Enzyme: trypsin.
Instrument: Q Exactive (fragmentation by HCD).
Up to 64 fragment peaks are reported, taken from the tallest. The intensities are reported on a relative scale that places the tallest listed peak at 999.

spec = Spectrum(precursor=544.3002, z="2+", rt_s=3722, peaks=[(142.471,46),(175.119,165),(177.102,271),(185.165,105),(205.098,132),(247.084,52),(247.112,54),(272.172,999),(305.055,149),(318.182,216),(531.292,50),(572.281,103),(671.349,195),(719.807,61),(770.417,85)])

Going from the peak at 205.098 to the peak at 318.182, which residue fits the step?
Taking the difference yields 113.084, in agreement with leucine or isoleucine (L/I), residue mass 113.084.

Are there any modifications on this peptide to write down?
The answer is no.

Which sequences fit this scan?
GFLVVQGDPR
Match probability: 0.99

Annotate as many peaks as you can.
y2 272.172, a2 177.102, b3 318.182, y6 671.349, y1 175.119, b2 205.098, y5 572.281, y7 770.417